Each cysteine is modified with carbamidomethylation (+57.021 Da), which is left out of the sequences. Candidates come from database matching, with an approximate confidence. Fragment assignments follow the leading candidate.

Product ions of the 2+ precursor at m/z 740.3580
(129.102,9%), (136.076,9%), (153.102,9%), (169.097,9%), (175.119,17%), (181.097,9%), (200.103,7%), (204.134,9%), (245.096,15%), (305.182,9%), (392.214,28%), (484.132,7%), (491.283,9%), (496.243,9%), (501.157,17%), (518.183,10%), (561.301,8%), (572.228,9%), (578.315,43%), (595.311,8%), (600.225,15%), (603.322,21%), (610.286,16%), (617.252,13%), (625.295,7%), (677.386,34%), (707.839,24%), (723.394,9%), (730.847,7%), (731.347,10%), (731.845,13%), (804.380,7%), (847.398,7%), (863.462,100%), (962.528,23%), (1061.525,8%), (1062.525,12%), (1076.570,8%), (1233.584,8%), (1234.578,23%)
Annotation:
- y_2, 204.134
- y_3, 305.182
- y_4, 392.214
- y_5, 491.283
- y_6, 578.315
- y_7, 677.386
- y_8, 863.462
- y_9, 962.528
- y_10, 1076.570
- b_5, 518.183
- b_6, 617.252
- y_1-H2O, 129.102
- b_5-NH3, 501.157
- b_6-NH3, 600.225
- precursor-H2O++, 731.347
- precursor-NH3++, 731.845
Assignment: SSDNNVWVSVSTGK (very high, 99%)
PTMs: none
Molecular formula: C62H98N18O24
Monoisotopic mass: 1478.7001 Da
Mass error: +0.9 ppm
Intensity explained: 57%
Bonds covered: 9 of 13
Order not shown by the fragments: S1-N4, G13-K14

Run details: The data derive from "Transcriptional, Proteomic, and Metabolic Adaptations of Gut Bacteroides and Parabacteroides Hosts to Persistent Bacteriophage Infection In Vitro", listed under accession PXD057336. Digestion of the proteins employed trypsin. Which instrument and fragmentation? Orbitrap Exploris 480 and HCD.